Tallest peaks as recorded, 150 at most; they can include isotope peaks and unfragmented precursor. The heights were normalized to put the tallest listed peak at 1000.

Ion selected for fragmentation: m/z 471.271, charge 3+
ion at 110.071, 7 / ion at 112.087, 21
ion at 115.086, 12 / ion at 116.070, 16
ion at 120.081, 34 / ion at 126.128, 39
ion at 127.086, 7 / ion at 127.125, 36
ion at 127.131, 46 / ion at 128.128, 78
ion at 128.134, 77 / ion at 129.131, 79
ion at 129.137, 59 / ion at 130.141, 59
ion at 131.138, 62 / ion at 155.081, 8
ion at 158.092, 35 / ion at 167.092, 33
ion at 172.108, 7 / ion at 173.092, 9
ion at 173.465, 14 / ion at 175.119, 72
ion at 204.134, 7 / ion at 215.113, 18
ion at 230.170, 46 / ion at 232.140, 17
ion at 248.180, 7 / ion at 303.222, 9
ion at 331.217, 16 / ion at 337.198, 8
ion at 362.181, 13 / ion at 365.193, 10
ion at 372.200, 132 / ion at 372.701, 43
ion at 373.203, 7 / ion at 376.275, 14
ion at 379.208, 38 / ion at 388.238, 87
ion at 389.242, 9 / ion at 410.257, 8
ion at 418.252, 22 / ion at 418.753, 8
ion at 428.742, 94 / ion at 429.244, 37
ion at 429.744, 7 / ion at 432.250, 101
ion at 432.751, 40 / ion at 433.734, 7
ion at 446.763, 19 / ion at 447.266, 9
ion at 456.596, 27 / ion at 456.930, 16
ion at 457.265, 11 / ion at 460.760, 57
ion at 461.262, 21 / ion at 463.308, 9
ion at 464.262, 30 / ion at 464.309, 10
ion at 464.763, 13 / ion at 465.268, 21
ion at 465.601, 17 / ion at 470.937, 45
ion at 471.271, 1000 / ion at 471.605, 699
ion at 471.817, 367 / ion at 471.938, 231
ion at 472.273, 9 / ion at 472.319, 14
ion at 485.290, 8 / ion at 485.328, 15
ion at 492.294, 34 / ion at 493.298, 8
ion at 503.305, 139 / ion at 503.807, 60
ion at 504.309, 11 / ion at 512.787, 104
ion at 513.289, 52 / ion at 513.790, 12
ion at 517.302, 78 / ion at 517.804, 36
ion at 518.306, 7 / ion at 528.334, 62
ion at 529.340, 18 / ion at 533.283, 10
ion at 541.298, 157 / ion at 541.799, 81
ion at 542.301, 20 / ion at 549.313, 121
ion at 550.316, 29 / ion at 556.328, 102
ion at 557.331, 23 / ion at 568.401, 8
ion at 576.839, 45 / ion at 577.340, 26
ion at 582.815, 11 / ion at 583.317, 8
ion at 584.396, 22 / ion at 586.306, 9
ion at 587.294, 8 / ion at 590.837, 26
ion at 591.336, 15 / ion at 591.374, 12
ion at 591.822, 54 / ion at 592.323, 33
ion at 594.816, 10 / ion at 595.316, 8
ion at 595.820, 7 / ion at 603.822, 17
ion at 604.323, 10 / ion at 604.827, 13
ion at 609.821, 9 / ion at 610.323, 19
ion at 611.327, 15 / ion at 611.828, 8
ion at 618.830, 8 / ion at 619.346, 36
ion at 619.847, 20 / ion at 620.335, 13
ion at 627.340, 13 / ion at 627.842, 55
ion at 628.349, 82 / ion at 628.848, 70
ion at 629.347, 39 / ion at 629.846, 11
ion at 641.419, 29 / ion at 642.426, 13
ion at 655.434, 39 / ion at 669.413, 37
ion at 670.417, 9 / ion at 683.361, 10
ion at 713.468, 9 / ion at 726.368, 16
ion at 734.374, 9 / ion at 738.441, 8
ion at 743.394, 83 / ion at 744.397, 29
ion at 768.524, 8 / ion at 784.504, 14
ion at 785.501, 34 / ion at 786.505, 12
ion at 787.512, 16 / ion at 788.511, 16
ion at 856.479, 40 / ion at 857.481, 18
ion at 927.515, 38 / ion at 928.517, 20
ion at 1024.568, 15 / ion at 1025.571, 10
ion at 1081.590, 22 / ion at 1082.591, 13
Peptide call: [TMT6plex]-TGPALH[Carbamidomethyl]GLFGR
Certainty: 90%
Modified residues: a TMT 6/10/11-plex tag on the N-terminus and carbamidomethylation on H6
Cleavages seen: 10 of 10
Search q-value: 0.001
Protein: Cytochrome c (CTHT_0002850, G0RZG2)
Residues: 33-43
Fragment assignments:
  110.071 H immonium
  112.087 R-NH3 immonium
  120.081 F immonium
  126.128 reporter ion
  127.086 int GP-CO
  127.125 reporter ion
  127.131 reporter ion
  128.128 reporter ion
  128.134 reporter ion
  129.131 reporter ion
  129.137 reporter ion
  130.141 reporter ion
  131.138 reporter ion
  155.081 int GP
  158.092 y1-NH3
  175.119 y1
  215.113 y2-NH3
  230.170 tag ion
  232.140 y2
  303.222 a1
  331.217 b1
  362.181 y3-NH3
  365.193 int LH[Carbamidomethyl]G
  372.200 y6^2+
  372.701 y6^2+ isotope
  373.203 y6^2+ 2nd isotope
  379.208 y3
  388.238 b2
  389.242 b2 isotope
  428.742 y7^2+
  429.244 y7^2+ isotope
  429.744 y7^2+ 2nd isotope
  432.250 b6^2+
  432.751 b6^2+ isotope
  460.760 b7^2+
  461.262 b7^2+ isotope
  464.262 y8^2+
  464.763 y8^2+ isotope
  471.271 p^3+
  471.605 p^3+ isotope
  471.938 p^3+ 2nd isotope
  472.273 p^3+ 3rd isotope
  485.290 b3
  492.294 y4
  493.298 y4 isotope
  512.787 y9^2+
  513.289 y9^2+ isotope
  513.790 y9^2+ 2nd isotope
  517.302 b8^2+
  517.804 b8^2+ isotope
  518.306 b8^2+ 2nd isotope
  528.334 a4
  529.340 a4 isotope
  533.283 int PALH[Carbamidomethyl]G
  541.298 y10^2+
  541.799 y10^2+ isotope
  542.301 y10^2+ 2nd isotope
  549.313 y5
  550.316 y5 isotope
  556.328 b4
  557.331 b4 isotope
  590.837 b9^2+
  591.336 b9^2+ isotope
  619.346 b10^2+
  619.847 b10^2+ isotope
  641.419 a5
  642.426 a5 isotope
  669.413 b5
  670.417 b5 isotope
  726.368 y6-NH3
  743.394 y6
  744.397 y6 isotope
  856.479 y7
  857.481 y7 isotope
  927.515 y8
  928.517 y8 isotope
  1024.568 y9
  1025.571 y9 isotope
  1081.590 y10
  1082.591 y10 isotope

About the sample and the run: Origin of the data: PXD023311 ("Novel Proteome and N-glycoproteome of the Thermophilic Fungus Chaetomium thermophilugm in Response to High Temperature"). The sample was taken from Thermochaetoides thermophila. Sample conditions: strain: CGMCC 3.17990; material: mycelium; medium: CCM medium; time: 3 days growth; temperature: 30, 50 and 55 °C mixed in one TMT set; fraction: 16. The peptides come from proteins digested with trypsin. MS/MS on Q Exactive Plus, fragmentation by HCD.